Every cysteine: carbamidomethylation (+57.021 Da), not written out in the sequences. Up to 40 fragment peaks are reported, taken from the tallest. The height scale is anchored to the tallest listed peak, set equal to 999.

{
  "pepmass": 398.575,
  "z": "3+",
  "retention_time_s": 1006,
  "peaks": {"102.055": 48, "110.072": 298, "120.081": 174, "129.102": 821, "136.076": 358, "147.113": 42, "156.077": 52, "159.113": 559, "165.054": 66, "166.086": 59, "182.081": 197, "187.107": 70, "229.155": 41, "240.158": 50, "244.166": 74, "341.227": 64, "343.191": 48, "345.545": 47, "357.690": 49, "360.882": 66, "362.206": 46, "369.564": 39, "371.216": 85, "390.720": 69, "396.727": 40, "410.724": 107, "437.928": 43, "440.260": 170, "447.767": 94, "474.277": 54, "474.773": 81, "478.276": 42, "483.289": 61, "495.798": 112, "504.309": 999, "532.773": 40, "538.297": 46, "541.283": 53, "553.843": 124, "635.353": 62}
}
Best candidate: SVKGRPRPSPL 0.90
Chemical formula: C52H92N18O14 | Explained intensity: 42% | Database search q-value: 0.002 | Protein match: Inverted formin-2 (INF2, Q27J81) | Protein positions: 343-353 | Neutral mass: 1192.703 Da | Order not fixed by the main ion series: G4-S9, P10-L11
Peak annotations: {"y2": 229.155, "y8^2": 440.260, "y9^2": 504.309, "y10^2": 553.843, "y10^3": 369.564, "b2": 187.107, "b9^2": 483.289, "y9-NH3^2": 495.798, "b9-H2O^2": 474.277, "b9-NH3^2": 474.773, "a2": 159.113}

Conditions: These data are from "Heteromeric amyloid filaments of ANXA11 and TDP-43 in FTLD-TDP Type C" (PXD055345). Sample species: Homo sapiens. Recorded for this sample: material: prefrontal cortex, sarkosyl-insoluble filament extract; clinical group: FTLD-TDP type C; extract: sarkosyl-insoluble, chymotrypsin digest; fraction: 3. The digest was prepared with chymotrypsin. Instrument: Q Exactive Plus (fragmentation by HCD).